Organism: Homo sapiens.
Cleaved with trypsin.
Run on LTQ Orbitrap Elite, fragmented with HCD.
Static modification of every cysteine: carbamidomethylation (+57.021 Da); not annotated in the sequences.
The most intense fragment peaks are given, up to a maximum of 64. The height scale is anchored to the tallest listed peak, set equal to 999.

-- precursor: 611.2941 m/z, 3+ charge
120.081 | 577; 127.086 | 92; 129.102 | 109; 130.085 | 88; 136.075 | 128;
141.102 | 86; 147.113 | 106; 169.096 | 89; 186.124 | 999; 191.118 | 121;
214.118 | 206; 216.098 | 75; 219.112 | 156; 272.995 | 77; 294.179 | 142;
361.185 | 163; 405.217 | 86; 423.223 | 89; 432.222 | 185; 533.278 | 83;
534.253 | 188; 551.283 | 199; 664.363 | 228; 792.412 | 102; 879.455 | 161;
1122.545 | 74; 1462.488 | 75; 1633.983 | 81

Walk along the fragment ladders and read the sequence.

A precursor at m/z 611.2941 with charge 3+ means a neutral mass of 1830.860 Da.

The y ions, taken from the C-terminus, build up from water plus a proton (19.018):
y1 147.113: +128.095 = K
y2 294.179: +147.066 = F
y3 423.223: +129.044 = E
y4 551.283: +128.060 = Q
y5 664.363: +113.080 = L/I
y6 792.412: +128.049 = Q
y7 879.455: +87.043 = S
y9 1122.545: +243.090 = a gap that fits D + Q, or E + N, or G + W (order open)
Beyond the last y ion, up to the whole peptide (MH+): 709.32 = unidentified residues

The b ions, taken from the N-terminus, build up from a proton (1.007):
b2 214.118: +213.111 = a gap that fits G + R, or N + V (order open)
b3 361.185: +147.067 = F
b4 432.222: +71.037 = A

Joining the ladders at b 432.222 and y 1122.545: 278.11 = a gap that fits D + Y, or F + M (order open)

From these steps alone: {213.111}FA{278.11}{243.090}SQLQEFK. Leu and Ile weigh the same, so both are written L.

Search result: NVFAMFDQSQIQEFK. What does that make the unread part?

- NV: calculated 213.111, observed 213.111
- MF: calculated 278.109, observed 278.11
- DQ: calculated 243.086, observed 243.090
Calculated mass 1830.861 Da; observed 1830.860 Da.

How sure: 99%
Assignments:
a2+ 186.124
Imm-F 120.081
y5+ 664.363
b2+ 214.118
y4+ 551.283
y4-NH3+ 534.253
b4+ 432.222
b3+ 361.185
y7+ 879.455
int(FA) 219.112
y2+ 294.179
int(FA-CO) 191.118
y1-H2O+ 129.102
y1+ 147.113
y6+ 792.412
y3+ 423.223
y1-NH3+ 130.085
y3-H2O+ 405.217
y4-H2O+ 533.278
int(QS) 216.098
y9+ 1122.545